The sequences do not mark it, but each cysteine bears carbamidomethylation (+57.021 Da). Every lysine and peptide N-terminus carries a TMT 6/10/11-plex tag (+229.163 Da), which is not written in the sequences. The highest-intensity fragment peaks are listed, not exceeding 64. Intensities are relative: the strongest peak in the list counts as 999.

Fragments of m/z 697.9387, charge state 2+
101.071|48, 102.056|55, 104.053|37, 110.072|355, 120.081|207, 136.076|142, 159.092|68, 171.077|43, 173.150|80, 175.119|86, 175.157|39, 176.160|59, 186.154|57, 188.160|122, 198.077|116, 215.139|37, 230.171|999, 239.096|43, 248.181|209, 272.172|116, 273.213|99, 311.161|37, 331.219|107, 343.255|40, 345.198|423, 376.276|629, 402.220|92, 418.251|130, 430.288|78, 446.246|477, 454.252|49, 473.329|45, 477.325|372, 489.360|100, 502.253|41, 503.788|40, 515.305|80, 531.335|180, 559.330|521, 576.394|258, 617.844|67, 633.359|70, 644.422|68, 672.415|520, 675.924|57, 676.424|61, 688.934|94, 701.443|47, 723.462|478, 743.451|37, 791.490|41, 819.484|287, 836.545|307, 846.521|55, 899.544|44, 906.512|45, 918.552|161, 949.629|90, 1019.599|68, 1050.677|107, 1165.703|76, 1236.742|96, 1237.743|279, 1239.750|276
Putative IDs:
1. DTIIFVTK (firm, 99%)
PTMs: only the fixed ones
Molecular formula: C60[13C]8H113N11[15N]2O17
Monoisotopic mass: 1393.8586 Da
Precursor error: +3.0 ppm
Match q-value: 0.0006
Measured neutral mass: 1393.863 Da
Assigned peaks: 120.081: Imm-F, 215.139: TI internal, 230.171: intact tag, 345.198: b1, 376.276: y1, 418.251: a2, 446.246: b2, 477.325: y2, 531.335: a3, 559.330: b3, 576.394: y3, 644.422: a4, 672.415: b4, 688.934: p-18^2+, 723.462: y4, 791.490: a5, 819.484: b5, 836.545: y5, 918.552: b6, 949.629: y6, 1019.599: b7, 1050.677: y7

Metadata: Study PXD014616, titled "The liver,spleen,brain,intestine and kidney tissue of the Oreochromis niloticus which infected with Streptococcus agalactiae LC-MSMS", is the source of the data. The sample was sourced from Oreochromis niloticus niloticus. Digestion of the proteins employed trypsin. Mass spectrometer Q Exactive, fragmentation HCD.